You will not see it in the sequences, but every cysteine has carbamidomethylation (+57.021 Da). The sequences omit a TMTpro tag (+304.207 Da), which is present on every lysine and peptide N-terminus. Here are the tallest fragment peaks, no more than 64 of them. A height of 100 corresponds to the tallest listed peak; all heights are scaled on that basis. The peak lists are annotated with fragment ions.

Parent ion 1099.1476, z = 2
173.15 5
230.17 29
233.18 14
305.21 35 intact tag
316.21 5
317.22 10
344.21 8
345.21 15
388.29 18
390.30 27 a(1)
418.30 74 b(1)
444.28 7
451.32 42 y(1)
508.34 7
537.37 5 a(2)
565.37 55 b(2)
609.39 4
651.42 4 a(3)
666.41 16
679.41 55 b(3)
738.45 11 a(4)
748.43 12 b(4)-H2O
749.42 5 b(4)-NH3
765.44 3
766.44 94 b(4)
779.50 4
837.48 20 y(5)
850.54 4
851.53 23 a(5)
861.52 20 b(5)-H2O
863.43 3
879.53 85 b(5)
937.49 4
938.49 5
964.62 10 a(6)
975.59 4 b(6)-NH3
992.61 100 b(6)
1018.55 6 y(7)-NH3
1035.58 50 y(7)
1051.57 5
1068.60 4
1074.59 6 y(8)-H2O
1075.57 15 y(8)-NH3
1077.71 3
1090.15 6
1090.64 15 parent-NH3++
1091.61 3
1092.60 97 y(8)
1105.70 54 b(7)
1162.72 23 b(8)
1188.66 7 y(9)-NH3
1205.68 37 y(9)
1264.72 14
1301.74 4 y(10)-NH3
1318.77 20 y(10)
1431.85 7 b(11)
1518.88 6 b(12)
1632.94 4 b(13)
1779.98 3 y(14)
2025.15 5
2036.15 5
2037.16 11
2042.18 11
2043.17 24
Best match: LFNSLLLGPTASNNK
Estimated confidence: 99%
Calculated mass: 2196.2763 Da
Mass error: +2.0 ppm
Matched intensity: 80%
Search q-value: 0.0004
Species: Homo sapiens
Precursor neutral mass: 2196.281 Da
Order taken from the database: P9-T10

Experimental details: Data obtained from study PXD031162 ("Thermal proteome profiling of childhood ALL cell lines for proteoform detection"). Source organism: Homo sapiens. Cells heated 3 min at 8 temperatures (41–63 °C), freeze-thaw lysis, soluble fraction digested with Lys-C/trypsin, TMTpro 16-plex labeled (two cell lines per set), HiRIEF fractionation (pI 3-10), nanoLC C18 on Q Exactive HF, DDA top5 HCD. Experimental condition: material: cells; health: childhood B cell precursor acute lymphoblastic leukemia; extract: soluble protein after heat treatment; fraction: 56. Proteolytic enzyme: trypsin. Acquisition: HCD on Q Exactive HF.